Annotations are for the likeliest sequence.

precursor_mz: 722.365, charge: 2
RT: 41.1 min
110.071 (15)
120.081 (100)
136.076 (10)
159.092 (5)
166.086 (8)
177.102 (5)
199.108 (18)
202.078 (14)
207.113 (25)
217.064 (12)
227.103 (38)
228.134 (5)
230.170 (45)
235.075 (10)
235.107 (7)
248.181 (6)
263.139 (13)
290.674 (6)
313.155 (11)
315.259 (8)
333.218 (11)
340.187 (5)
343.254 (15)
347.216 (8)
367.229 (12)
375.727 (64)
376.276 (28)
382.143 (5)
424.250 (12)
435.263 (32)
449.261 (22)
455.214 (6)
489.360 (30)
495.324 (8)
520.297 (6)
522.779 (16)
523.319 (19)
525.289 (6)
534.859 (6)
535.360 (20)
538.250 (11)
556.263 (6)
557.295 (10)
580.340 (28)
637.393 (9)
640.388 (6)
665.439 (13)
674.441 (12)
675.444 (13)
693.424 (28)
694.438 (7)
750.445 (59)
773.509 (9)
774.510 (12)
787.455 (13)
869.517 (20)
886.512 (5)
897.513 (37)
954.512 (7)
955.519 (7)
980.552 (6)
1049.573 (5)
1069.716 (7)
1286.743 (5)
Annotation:
- y(1) +F, 166.086
- y(2) +F, 313.155
- b(1) +(+229.16)-H, 367.229
- b(2) +G, 424.250
- b(3) +V, 523.319
- b(4) +G, 580.340
- b(5) +L, 693.424
- b(5)^2, 347.216
- b(6) +G, 750.445
- b(6)^2, 375.727
- b(7) +F, 897.513
- b(7)^2, 449.261
- b(8)^2 +M(+15.99), 522.779
- b(8)-CH4SO, 980.552
- b(9)-H2O^2, 557.295
- a(3), 495.324
- a(7), 869.517
- internal-SF-CO, 207.113
- internal-M(+15.99)S-H2O, 217.064
- internal-GLG, 228.134
- internal-M(+15.99)S, 235.075
- internal-SF, 235.107
- internal-FM(+15.99)S, 382.143
- imm. H, 110.071
- imm. F, 120.081
- whole tag, 230.170
Putative peptide: (+229.16)-HGVGLGFM(+15.99)SFF, 0.99
Mods: a TMT 6/10/11-plex tag on the N-terminus and oxidation on M8; Calculated mass: 1442.7219 Da; Intensity explained: 58%; Bonds covered: 10 of 10; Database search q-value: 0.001; Precursor neutral mass: 1442.715 Da; Termini: one end was not made by the enzyme

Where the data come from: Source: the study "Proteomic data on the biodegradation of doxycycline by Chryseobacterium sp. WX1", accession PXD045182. Derived from Chryseobacterium sp. P567. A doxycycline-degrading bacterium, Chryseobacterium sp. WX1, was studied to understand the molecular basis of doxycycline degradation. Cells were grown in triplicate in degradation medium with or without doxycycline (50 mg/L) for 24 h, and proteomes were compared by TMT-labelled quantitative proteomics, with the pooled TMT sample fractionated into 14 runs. Experimental condition: strain: WX1; material: cells; time: 24 h; medium: doxycycline degradation medium. Cleaved with trypsin. These are HCD spectra acquired on Orbitrap Exploris 480.